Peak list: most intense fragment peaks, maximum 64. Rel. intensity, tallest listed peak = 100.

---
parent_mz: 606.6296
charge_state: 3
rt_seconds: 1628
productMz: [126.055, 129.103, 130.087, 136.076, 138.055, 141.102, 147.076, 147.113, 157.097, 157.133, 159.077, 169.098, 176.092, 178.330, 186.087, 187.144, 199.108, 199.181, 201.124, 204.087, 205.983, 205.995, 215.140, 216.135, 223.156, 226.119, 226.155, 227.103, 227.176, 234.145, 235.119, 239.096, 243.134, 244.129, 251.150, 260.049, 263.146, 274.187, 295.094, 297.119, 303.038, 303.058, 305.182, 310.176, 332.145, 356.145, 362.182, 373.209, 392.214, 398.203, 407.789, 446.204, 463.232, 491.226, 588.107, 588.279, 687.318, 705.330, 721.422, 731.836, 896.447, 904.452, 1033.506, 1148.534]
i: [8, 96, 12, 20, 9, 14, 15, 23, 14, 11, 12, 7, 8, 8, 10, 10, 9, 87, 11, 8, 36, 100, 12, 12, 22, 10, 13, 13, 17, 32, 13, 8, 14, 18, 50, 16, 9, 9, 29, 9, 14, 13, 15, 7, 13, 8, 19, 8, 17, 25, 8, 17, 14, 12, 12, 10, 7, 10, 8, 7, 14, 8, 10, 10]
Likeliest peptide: LLEGQEDHYNNLSASK
Match confidence: 0.99
Modifications: none; Formula: C77H120N22O29; Theoretical neutral mass: 1816.8592 Da; Precursor error: +4.3 ppm; Share of listed intensity explained: 34%; Backbone bonds with an ion: 10 of 15; Protein: Keratin, type I cytoskeletal 19 (KRT19, P08727); Observed mass: 1816.867 Da; Stretches of unproven order: G4-E6, Y9-N10, N11-L12
Fragment ions: y1-18 129.103; a2 199.181; y2 234.145; y1 147.113; immonium Y 136.076; b2 227.176; y4 392.214; y3 305.182; y8 896.447; y2-18 216.135; y1-17 130.087; y10 1148.534; y9 1033.506; y6^2+ 310.176; y13^2+ 731.836

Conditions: The sample comes from Homo sapiens. Conditioned medium collected 24 h after 10 µM forskolin stimulation; 10 kDa filtrate peptides desalted by C18 and SCX STAGE tips; nano-LC on Poroshell C18 (95 min gradient), Orbitrap HF-X, data-dependent top-15 HCD. Recorded for this sample: material: organoid conditioned medium; treatment: forskolin; dose: 10 µM; time: 24 h secretion after 5 days differentiation; extract: 10 kDa filtrate, endogenous peptides. The digest was prepared with trypsin. Fragment ions were generated by HCD.